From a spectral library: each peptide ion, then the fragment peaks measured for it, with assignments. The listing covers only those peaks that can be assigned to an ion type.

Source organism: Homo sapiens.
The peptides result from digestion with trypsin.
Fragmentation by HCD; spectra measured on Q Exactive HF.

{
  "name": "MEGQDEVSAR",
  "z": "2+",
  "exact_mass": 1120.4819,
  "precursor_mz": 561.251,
  "mz_array": [175.119, 233.095, 240.135, 258.144, 261.091, 333.187, 432.258, 676.323, 861.405, 990.454],
  "intensity_array": [507, 643, 313, 461, 379, 340, 231, 477, 1000, 331],
  "annotation": ["y1", "a2", "internal VSA-H2O", "internal VSA", "b2", "y3", "y4", "y6", "y8", "y9"]
}
Confidence: 99%

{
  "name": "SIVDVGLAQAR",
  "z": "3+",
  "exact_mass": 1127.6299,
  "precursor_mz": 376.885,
  "mz_array": [158.092, 173.128, 175.119, 183.113, 201.122, 308.188, 349.203, 357.717, 415.229, 456.249, 464.766, 714.424, 812.423, 829.453],
  "intensity_array": [60, 1000, 336, 71, 274, 148, 88, 184, 404, 83, 287, 368, 128, 753],
  "annotation": ["y1-NH3", "a2", "y1", "b2-H2O", "b2", "y6^2", "y7-NH3^2", "y7^2", "y8^2", "y9-NH3^2", "y9^2", "y7", "y8-NH3", "y8"]
}
Confidence: 90%

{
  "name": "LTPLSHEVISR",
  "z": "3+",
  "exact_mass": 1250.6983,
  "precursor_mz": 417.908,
  "mz_array": [175.119, 187.144, 197.128, 215.139, 262.152, 370.707, 414.223, 470.766, 474.302, 519.291, 603.347, 740.405, 827.434, 940.516],
  "intensity_array": [1000, 524, 130, 299, 145, 449, 487, 460, 404, 394, 446, 267, 545, 178],
  "annotation": ["y1", "a2", "b2-H2O", "b2", "y2", "y6^2", "y7^2", "y8^2", "y4", "y9^2", "y5", "y6", "y7", "y8"]
}
Confidence: 99%